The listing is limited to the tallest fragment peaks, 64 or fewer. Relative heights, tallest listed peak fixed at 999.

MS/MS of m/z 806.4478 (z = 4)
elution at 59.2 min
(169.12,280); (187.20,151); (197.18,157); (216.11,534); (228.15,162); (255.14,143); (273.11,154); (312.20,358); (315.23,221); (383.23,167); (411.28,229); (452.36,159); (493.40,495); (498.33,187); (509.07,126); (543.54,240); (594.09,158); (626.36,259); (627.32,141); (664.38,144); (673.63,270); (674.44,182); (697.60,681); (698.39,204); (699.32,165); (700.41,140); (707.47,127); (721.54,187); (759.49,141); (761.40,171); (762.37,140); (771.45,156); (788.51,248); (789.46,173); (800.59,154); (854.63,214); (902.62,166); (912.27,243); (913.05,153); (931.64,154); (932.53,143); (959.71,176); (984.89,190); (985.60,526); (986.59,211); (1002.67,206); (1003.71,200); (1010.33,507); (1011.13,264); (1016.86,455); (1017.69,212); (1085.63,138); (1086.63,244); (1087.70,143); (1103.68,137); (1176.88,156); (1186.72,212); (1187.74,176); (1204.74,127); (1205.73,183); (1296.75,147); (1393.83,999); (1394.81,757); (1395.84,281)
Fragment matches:
mz,ion
759.49,y6
985.60,y8 +PE
493.40,y8^2+
1086.63,y9 +T
1296.75,y11 +PI
1393.83,y12 +P
697.60,y12^2+
854.63,y15^2+ +VSK
912.27,y16^2+ +D
1010.33,y18^2+ +PV
216.11,b2 +TN
315.23,b3 +V
664.38,b6 +LVH
721.54,b7 +G
931.64,b9 +PL
1002.67,b10 +A
1103.68,b11 +T
1204.74,b12 +T
411.28,b4-NH3
800.59,b8-H2O
1085.63,b11-H2O
1186.72,b12-H2O
986.59,y8 M+1
1087.70,y9 M+1
1394.81,y12 M+1
Candidate: TNVLVHGPLATTPVDVSKPPITPEEIEQLK (secure, 99%)
Chemical formula: C145H240N36O46; Monoisotopic mass: 3221.7547 Da; Mass error: +2.3 ppm; Share of listed intensity explained: 51%; Bond coverage: 15 of 29; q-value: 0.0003; From protein: Uncharacterized protein (Tb04.1H19.1160, Q584C9); Protein positions: 196-225; Taxon: Trypanosoma brucei; Measured neutral mass: 3221.762 Da; Order taken from the database: T1-N2, L4-H6, P8-L9, P13-V14, V16-K18, P20-I21, P23-E24, E25-K30

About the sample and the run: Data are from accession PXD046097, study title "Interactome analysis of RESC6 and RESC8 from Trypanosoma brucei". Sample: Trypanosoma brucei. The study asks how the organizer protein RESC14 shapes protein interactions within the RNA editing substrate binding complex in Trypanosoma brucei mitochondria. RESC6 and RESC8 were TurboID-tagged in a RESC14 RNAi background, biotinylated mitochondrial proteins were pulled down with streptavidin, and the parental 29-13 cells served as the negative control. Sample details: strain: procyclic form 29-13; material: mitochondrial extract; extract: streptavidin pulldown of biotinylated proteins; genotype: RESC6-TurboID, RESC14 RNAi. Proteins were subjected to digestion with trypsin. Acquisition details: instrument Orbitrap Fusion Lumos, fragmentation HCD. Fragment masses are of low resolution, good to about 0.5 m/z.